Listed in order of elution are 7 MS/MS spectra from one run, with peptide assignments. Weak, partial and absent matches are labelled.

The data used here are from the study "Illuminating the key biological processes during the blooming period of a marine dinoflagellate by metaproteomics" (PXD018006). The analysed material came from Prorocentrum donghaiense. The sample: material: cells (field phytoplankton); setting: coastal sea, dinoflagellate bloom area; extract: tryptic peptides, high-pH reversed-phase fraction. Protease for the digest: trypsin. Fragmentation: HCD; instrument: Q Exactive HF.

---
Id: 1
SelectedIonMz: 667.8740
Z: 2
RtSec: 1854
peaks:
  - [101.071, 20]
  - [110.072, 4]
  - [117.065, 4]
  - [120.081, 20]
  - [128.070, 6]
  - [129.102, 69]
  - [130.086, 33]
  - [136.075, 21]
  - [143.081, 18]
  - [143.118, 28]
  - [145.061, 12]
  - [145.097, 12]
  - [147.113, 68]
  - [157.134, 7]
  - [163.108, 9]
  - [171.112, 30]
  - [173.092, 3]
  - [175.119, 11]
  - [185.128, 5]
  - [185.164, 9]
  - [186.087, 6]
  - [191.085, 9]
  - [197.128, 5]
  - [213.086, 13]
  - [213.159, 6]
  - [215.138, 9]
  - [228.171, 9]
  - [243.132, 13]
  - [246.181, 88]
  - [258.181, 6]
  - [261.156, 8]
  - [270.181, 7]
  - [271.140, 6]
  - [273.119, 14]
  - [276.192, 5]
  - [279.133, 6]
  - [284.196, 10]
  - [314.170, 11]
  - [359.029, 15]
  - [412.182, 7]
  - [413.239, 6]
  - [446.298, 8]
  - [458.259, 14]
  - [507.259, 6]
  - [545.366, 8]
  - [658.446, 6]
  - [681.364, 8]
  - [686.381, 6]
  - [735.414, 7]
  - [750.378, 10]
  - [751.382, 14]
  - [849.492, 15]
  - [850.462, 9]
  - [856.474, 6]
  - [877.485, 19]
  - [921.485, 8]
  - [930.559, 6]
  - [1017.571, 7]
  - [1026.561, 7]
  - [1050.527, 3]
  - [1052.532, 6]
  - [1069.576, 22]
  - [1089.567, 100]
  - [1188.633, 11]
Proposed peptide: AVLEAVGSVM[Oxidation]VNK selected as M+2, probability 90%
Elemental formula: C57H101N15O19S
Marked peaks: 129.102 is y1-H2O, 130.086 is y1-NH3, 143.118 is a2, 147.113 is y1, 171.112 is b2, 261.156 is y2, 284.196 is b3, 314.170 is internal LEA, 413.239 is b4, 507.259 is y4, 686.381 is y7-CH4SO, 750.378 is y7, 751.382 is y7 isotope

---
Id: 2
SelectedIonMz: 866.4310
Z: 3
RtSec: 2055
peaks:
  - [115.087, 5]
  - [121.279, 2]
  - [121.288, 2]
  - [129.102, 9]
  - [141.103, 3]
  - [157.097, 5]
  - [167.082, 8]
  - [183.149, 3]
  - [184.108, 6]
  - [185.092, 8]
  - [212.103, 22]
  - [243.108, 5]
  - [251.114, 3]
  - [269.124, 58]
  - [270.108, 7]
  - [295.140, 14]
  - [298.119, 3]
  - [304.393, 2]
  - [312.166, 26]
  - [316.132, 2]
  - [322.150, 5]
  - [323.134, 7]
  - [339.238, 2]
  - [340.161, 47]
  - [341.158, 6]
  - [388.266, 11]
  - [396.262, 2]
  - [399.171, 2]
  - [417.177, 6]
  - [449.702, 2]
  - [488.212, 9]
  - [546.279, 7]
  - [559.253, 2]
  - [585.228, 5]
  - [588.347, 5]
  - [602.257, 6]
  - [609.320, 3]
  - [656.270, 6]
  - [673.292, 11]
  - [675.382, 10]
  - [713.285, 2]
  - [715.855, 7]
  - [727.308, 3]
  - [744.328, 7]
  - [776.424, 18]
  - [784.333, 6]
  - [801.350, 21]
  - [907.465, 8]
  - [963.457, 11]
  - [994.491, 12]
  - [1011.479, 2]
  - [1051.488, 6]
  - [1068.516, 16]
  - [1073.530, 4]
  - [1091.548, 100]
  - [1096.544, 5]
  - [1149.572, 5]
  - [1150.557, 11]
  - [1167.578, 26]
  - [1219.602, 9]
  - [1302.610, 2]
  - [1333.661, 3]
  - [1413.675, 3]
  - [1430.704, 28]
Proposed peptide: APGDFANAGPLGVPNGAPSMTSAEAR[Methyl]K, probability 75%; APGDFANAGPLGVPNGAPSMTSAE[Methyl]ARK, probability 10%; something else, probability 15%
Localization is not certain.
Marked peaks (best match): 129.102 is y1-H2O, 141.103 is a2, 157.097 is internal GV, 167.082 is internal PS-H2O, 184.108 is internal PN-CO, 185.092 is internal PS, 212.103 is internal PN, 243.108 is internal NAG, 269.124 is internal PNG, 270.108 is internal PGD, 298.119 is internal PSM-H2O, 316.132 is internal PSM, 323.134 is b4-H2O, 340.161 is internal NAGP, 388.266 is y3, 417.177 is internal PGDF, 488.212 is b5, 546.279 is y10++, 559.253 is b6, 588.347 is y5, 602.257 is internal PGDFAN, 656.270 is b7-NH3, 673.292 is b7, 675.382 is y6, 715.855 is y14++, 727.308 is b8-NH3, 744.328 is b8, 776.424 is y7, 801.350 is b9, 907.465 is y8, 994.491 is y9, 1011.479 is b11, 1051.488 is b12-NH3, 1068.516 is b12, 1073.530 is y10-H2O, 1091.548 is y10, 1149.572 is b13-H2O, 1150.557 is b13-NH3, 1167.578 is b13, 1219.602 is y12, 1333.661 is y13, 1413.675 is y14-NH3, 1430.704 is y14

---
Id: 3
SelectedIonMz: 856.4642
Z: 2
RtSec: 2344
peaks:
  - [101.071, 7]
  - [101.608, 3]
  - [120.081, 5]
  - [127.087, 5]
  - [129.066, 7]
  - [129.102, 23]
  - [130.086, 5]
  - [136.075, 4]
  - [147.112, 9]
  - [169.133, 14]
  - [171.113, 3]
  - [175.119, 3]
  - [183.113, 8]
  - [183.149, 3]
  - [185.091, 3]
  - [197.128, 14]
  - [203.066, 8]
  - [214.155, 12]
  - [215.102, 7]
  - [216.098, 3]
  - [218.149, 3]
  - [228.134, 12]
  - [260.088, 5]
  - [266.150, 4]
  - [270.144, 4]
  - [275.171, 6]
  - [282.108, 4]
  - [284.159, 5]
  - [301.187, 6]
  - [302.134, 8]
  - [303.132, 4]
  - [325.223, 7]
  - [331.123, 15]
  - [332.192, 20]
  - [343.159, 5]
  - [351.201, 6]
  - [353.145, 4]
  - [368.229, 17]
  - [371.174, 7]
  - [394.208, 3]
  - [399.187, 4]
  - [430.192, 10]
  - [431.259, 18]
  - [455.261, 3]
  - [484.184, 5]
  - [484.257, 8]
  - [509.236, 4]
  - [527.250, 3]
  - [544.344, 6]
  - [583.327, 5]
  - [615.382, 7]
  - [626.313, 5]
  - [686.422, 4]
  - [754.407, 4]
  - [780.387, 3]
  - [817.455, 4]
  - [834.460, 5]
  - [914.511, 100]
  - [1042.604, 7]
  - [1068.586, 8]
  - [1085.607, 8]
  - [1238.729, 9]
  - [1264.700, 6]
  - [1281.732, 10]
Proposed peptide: GAVDNP[Oxidation]VKPMAAIVGGAK selected as M+1, probability 99%
Elemental formula: C74H127N21O23S
Marked peaks: 101.071 is a2, 129.066 is b2, 129.102 is y1-H2O, 130.086 is y1-NH3, 147.112 is y1, 171.113 is internal AV, 215.102 is internal VD, 218.149 is y2, 228.134 is b3, 275.171 is y3, 325.223 is internal VKP, 332.192 is y4, 343.159 is b4, 371.174 is internal PMAA, 431.259 is y5, 455.261 is internal NP[Oxidation]VK, 484.257 is internal PMAAI, 544.344 is y6, 583.327 is internal PMAAIV, 615.382 is y7, 686.422 is y8, 780.387 is b8-NH3, 817.455 is y9, 914.511 is y10, 1042.604 is y11

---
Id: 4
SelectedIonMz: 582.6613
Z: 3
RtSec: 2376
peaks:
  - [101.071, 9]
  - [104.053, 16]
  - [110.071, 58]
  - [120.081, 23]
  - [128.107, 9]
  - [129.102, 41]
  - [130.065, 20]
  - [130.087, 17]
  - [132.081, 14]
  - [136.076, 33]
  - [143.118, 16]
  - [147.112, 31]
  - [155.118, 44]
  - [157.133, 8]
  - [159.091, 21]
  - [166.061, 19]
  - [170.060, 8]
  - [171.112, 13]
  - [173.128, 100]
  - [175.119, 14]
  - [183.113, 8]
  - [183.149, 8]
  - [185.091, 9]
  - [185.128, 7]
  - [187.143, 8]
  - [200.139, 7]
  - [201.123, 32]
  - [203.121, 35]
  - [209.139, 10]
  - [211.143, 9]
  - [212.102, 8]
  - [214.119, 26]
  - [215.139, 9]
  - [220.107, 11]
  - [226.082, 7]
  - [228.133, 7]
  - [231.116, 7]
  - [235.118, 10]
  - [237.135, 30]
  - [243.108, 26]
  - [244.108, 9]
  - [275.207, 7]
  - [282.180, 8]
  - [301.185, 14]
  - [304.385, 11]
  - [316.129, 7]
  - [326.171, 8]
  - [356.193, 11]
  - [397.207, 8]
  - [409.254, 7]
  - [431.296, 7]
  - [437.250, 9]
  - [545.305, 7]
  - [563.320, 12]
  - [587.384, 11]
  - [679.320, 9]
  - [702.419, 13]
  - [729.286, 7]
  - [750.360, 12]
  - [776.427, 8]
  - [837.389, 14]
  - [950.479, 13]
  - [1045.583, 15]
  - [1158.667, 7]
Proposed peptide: VMNQLLTEIDGVGVKK selected as M+2, probability 95%
Elemental formula: C76H134N20O24S
Marked peaks: 101.071 is Q immonium, 104.053 is M immonium, 129.102 is y1-H2O, 130.087 is y1-NH3, 147.112 is y1, 203.121 is a2, 231.116 is b2, 275.207 is y2, 431.296 is y4, 587.384 is y6, 702.419 is y7, 1045.583 is y10, 1158.667 is y11

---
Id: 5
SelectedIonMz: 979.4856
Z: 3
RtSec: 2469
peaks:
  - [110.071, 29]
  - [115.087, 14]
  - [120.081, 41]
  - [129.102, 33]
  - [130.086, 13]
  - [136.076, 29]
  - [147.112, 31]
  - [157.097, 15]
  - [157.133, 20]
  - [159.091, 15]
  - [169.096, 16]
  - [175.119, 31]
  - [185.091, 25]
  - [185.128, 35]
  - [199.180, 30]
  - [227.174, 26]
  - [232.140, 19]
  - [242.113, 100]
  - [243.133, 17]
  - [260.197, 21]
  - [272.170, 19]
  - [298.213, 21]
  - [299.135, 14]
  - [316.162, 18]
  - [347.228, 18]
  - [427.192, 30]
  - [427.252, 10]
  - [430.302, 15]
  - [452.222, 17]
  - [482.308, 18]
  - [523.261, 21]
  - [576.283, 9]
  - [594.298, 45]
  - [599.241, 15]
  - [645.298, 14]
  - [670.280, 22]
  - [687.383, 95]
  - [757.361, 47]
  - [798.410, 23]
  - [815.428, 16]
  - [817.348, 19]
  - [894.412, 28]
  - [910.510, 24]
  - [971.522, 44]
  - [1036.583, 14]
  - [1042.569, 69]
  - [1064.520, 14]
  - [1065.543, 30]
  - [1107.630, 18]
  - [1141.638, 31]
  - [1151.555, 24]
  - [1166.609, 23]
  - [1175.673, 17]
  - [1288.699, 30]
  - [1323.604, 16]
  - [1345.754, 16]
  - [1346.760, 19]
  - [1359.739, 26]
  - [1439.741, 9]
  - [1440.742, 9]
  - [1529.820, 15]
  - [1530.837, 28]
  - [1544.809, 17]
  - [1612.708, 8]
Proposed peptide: LLLDNRANPFAVDSSGN[Deamidated]SGLHYAAGYGR, probability 80%; LLLDNRANPFAVDSSGNSGLHYAAGYGR selected as M+1, probability 5%
Deamidation and a 13C precursor both add about 1 Da.
Marked peaks (best match): 110.071 is H immonium, 120.081 is F immonium, 136.076 is Y immonium, 175.119 is y1, 199.180 is a2, 227.174 is b2, 232.140 is y2, 316.162 is internal PFA, 452.222 is y4, 523.261 is y5, 576.283 is y11++, 594.298 is y6, 757.361 is y7, 798.410 is b15-H2O++, 894.412 is y8, 910.510 is b8, 1064.520 is y10, 1151.555 is y11, 1323.604 is y13, 1439.741 is b13, 1440.742 is b13 isotope, 1612.708 is y16

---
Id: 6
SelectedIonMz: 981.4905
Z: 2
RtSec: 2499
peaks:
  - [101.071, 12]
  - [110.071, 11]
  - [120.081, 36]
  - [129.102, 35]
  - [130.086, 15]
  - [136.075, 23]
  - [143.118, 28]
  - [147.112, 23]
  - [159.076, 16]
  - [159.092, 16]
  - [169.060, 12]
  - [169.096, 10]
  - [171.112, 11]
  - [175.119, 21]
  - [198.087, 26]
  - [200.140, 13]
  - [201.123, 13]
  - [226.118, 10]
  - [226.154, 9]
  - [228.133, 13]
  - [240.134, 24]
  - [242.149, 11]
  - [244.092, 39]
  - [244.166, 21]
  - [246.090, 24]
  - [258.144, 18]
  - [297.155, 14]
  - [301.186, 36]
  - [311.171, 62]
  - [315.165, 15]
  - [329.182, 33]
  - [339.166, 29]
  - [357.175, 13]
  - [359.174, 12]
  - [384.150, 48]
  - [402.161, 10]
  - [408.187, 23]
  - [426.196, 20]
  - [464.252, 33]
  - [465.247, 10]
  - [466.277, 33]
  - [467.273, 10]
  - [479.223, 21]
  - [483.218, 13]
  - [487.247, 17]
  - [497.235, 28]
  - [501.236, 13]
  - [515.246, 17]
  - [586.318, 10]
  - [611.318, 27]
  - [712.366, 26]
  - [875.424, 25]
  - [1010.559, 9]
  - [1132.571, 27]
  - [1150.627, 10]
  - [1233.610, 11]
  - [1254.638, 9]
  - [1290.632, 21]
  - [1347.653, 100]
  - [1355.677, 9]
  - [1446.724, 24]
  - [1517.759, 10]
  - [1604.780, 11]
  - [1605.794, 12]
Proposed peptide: EGGISAVGGTGSIYTFYGPK selected as M+1, probability 99%
Elemental formula: C89H133N21O29
Marked peaks: 120.081 is F immonium, 129.102 is y1-H2O, 130.086 is y1-NH3, 136.075 is Y immonium, 143.118 is internal GI-CO, 147.112 is y1, 159.076 is a2, 169.060 is b2-H2O, 171.112 is internal GI, 201.123 is internal IS, 226.154 is y2-H2O, 228.133 is internal GGI, 240.134 is internal GIS-H2O, 244.092 is b3, 244.166 is y2, 258.144 is internal GIS, 301.186 is y3, 315.165 is internal GGIS, 329.182 is a4, 339.166 is b4-H2O, 357.175 is b4, 426.196 is b5-H2O, 464.252 is y4, 487.247 is a6, 497.235 is b6-H2O, 515.246 is b6, 611.318 is y5, 712.366 is y6, 875.424 is y7, 1132.571 is y10, 1233.610 is y11, 1290.632 is y12, 1347.653 is y13, 1446.724 is y14, 1517.759 is y15, 1604.780 is y16, 1605.794 is y16 isotope

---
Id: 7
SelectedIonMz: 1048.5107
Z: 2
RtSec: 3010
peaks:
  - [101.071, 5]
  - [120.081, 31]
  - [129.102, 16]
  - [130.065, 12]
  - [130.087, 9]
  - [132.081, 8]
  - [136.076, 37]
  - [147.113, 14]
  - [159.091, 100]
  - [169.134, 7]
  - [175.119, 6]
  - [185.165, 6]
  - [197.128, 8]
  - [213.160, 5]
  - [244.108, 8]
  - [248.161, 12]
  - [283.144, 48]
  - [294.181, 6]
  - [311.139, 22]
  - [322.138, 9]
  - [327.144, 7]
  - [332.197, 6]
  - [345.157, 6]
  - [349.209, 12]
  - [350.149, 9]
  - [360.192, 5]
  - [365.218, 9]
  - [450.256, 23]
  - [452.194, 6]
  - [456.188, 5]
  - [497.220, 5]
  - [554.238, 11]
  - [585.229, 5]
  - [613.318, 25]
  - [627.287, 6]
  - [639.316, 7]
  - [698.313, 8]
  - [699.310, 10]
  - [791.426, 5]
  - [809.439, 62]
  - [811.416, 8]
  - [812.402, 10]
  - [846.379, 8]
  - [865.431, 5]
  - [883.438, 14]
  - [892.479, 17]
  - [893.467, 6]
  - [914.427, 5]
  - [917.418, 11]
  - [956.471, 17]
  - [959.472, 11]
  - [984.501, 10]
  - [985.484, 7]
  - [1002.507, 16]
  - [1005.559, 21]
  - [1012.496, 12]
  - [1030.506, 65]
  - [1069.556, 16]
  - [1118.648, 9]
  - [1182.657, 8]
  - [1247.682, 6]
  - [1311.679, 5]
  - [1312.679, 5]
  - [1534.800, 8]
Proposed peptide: FYWGTEEILM[Oxidation]PVYTTTK selected as M+1, probability 99%
Elemental formula: C99H143N19O29S
Marked peaks: 120.081 is F immonium, 129.102 is y1-H2O, 130.087 is y1-NH3, 136.076 is Y immonium, 147.113 is y1, 159.091 is W immonium, 169.134 is internal PV-CO, 197.128 is internal PV, 244.108 is internal WG, 248.161 is y2, 283.144 is a2, 311.139 is b2, 327.144 is internal WGT-H2O, 345.157 is internal WGT, 349.209 is y3, 350.149 is internal YW, 360.192 is internal PVY, 450.256 is y4, 497.220 is b3, 554.238 is b4, 613.318 is y5, 791.426 is y7-H2O, 809.439 is y7, 892.479 is y8-CH4SO, 956.471 is y8, 1005.559 is y9-CH4SO, 1069.556 is y9, 1118.648 is y10-CH4SO, 1182.657 is y10, 1247.682 is y11-CH4SO, 1311.679 is y11, 1312.679 is y11 isotope, 1534.800 is y14-CH4SO